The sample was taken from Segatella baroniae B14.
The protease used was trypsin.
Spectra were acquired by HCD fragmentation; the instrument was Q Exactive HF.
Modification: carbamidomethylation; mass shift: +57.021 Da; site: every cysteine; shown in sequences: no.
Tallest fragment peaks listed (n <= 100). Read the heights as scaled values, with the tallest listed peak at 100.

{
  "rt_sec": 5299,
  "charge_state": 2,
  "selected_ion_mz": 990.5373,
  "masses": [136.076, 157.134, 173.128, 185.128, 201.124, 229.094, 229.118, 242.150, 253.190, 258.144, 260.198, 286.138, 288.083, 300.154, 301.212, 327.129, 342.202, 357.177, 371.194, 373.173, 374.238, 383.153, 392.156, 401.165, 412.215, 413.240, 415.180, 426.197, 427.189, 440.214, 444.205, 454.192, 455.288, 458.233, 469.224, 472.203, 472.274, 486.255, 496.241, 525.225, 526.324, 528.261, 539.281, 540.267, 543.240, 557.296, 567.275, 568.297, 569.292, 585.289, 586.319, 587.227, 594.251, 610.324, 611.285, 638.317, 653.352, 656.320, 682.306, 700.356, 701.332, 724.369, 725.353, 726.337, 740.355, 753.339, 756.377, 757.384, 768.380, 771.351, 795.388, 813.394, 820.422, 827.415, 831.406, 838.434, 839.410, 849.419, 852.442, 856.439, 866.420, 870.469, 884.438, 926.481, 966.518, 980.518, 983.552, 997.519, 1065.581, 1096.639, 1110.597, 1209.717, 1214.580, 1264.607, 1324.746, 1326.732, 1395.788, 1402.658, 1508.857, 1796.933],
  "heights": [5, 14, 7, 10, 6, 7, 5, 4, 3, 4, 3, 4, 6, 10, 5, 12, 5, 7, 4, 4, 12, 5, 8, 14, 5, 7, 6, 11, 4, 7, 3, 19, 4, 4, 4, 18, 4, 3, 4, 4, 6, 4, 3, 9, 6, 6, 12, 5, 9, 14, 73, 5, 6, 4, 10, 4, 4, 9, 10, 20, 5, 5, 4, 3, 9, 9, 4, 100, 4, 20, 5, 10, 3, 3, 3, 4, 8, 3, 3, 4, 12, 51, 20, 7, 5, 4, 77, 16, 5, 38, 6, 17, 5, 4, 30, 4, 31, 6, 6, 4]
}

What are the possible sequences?
1. ALGDDLADLILIGNPDNLK	firm, 99%

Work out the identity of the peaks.
260.198 is y2, 374.238 is y3, 586.319 is y5, 700.356 is y6, 757.384 is y7, 870.469 is y8, 983.552 is y9, 1096.639 is y10, 1209.717 is y11, 1324.746 is y12, 1395.788 is y13, 1508.857 is y14, 185.128 is b2, 242.150 is b3, 357.177 is b4, 472.203 is b5, 585.289 is b6, 656.320 is b7, 771.351 is b8, 884.438 is b9, 997.519 is b10, 1110.597 is b11, 569.292 is y5-NH3, 740.355 is y7-NH3, 966.518 is y9-NH3, 454.192 is b5-H2O, 567.275 is b6-H2O, 638.317 is b7-H2O, 753.339 is b8-H2O, 866.420 is b9-H2O, 157.134 is a2, 557.296 is a6, 856.439 is a9, 201.124 is DL-CO internal, 229.118 is DL internal, 286.138 is LGD internal, 288.083 is GDD internal, 300.154 is DLA internal, 327.129 is NPD internal, 342.202 is DLI internal, 401.165 is LGDD internal, 413.240 is LADL internal, 415.180 is DDLA internal, 440.214 is PDNL internal, 455.288 is DLIL internal

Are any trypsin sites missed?
There are none.

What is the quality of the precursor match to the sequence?
Compared with the calculated m/z (990.5360), the error amounts to +1.3 ppm.

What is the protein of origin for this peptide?
Phosphate acetyltransferase (pta, D8DU71), residues 35 to 53.